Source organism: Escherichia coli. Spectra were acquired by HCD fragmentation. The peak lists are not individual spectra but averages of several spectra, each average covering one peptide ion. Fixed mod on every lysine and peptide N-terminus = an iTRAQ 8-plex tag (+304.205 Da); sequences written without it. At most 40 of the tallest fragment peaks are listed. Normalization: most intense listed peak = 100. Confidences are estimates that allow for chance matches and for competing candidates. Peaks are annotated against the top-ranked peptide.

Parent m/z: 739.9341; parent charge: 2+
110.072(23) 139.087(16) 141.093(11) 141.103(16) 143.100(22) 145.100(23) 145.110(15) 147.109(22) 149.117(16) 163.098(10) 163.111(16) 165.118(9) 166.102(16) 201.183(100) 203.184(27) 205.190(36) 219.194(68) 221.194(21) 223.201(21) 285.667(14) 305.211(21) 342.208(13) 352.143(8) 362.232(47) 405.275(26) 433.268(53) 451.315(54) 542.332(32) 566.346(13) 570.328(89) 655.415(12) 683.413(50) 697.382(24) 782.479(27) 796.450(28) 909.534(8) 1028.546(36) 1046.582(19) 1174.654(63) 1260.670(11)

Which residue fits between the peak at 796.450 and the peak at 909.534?
The two peaks differ by 113.084; this matches leucine or isoleucine (L/I), residue mass 113.084.

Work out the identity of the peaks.
451.315 -> y1; 566.346 -> y2; 697.382 -> y3; 796.450 -> y4; 909.534 -> y5; 362.232 -> b1; 433.268 -> b2; 570.328 -> b3; 683.413 -> b4; 342.208 -> b4 2+; 782.479 -> b5; 1028.546 -> b7; 405.275 -> a2; 542.332 -> a3; 655.415 -> a4; 110.072 -> imm(H); 305.211 -> cleaved tag

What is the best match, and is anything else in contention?
GAHIVMDK
Probability correct: 99%